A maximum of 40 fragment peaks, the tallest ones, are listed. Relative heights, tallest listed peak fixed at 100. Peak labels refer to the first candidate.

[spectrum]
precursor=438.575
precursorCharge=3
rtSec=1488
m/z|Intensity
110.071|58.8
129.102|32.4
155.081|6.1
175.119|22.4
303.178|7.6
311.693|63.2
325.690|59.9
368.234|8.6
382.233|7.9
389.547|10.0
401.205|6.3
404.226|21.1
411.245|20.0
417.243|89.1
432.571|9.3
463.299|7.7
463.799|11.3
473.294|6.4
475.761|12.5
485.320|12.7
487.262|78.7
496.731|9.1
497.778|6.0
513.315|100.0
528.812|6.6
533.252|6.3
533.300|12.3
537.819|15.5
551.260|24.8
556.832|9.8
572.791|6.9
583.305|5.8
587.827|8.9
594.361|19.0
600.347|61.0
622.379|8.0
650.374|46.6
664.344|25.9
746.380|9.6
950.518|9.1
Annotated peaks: 175.12 -> y1, 404.23 -> y3, 551.26 -> y4, 664.34 -> y5, 401.21 -> y6 2+, 513.32 -> b5, 650.37 -> b6, 325.69 -> b6 2+, 382.23 -> b7 2+, 487.26 -> y4-CH4SO, 533.25 -> y4-H2O, 600.35 -> y5-CH4SO, 485.32 -> a5, 622.38 -> a6, 417.24 -> precursor-CH4SO 3+, 432.57 -> precursor-H2O 3+, 110.07 -> imm H
ID: RVLSGHLM(+15.99)QTR
Probability: 0.99
Chemical formula: C54H96N20O16S
Calculated mass: 1312.7034 Da
Matched intensity: 68%
Bonds covered: 5 of 10
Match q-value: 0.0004
From protein: Zinc finger CCCH domain-containing protein 14 (ZC3H14, Q6PJT7)
Protein positions: 495-505

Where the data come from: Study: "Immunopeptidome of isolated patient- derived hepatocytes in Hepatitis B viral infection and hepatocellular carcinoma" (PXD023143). Derived from Homo sapiens. Sample details: extract: HLA-I bound peptides (immunoprecipitation). Digestion protocol: none (no protease). Fragmentation by HCD; spectra measured on Orbitrap Fusion Lumos.